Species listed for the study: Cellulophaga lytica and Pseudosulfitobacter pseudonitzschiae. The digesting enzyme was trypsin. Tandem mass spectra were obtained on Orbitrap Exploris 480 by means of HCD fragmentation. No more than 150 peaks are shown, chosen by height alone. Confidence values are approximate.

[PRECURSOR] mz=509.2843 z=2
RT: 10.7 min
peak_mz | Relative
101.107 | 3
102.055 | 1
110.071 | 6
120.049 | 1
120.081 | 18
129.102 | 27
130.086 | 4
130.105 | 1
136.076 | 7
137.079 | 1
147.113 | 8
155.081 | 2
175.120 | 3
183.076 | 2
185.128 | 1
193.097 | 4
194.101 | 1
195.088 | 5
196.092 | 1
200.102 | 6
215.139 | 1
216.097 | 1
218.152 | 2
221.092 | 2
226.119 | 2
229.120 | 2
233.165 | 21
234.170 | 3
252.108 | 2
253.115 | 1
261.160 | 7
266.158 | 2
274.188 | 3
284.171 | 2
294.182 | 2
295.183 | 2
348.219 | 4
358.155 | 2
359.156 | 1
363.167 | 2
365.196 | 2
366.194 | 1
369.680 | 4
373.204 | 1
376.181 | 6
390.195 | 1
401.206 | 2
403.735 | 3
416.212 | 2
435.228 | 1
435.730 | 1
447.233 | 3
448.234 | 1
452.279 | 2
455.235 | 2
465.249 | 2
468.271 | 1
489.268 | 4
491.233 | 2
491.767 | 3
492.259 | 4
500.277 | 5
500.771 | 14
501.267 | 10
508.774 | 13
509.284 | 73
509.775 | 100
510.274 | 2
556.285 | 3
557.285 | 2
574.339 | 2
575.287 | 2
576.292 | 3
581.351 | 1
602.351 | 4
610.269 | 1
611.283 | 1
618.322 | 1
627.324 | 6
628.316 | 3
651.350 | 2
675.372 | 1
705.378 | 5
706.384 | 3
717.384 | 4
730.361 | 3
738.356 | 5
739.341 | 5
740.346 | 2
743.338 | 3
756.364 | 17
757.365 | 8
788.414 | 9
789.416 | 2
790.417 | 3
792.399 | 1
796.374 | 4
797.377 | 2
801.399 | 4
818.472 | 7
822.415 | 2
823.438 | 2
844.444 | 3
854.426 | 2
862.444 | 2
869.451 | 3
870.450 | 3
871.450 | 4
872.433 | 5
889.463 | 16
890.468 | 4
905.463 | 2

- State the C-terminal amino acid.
  The residue is lysine (K).

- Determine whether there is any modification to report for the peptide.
  Nope.

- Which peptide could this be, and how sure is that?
  KTADLINDK (99%)

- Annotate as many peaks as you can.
  147.113 is y1 | 376.181 is y3 | 489.268 is y4 | 602.351 is y5 | 717.384 is y6 | 788.414 is y7 | 889.463 is y8 | 416.212 is b4 | 871.450 is b8 | 129.102 is y1-H2O | 130.086 is y1-NH3 | 872.433 is y8-NH3 | 854.426 is b8-NH3 | 101.107 is a1 | 500.277 is precursor-H2O 2+ | 500.771 is precursor-NH3 2+ | 509.284 is precursor 2+ | 130.105 is y1-H2O M+1 | 789.416 is y7 M+1 | 890.468 is y8 M+1
Apparently also in the isolation window: FLEATGNHK, charge 2, m/z 508.76; its peaks: 261.160 is b2 | 284.171 is y2 | 455.235 is y4 | 556.285 is y5 | 627.324 is y6 | 756.364 is y7 | 869.451 is y8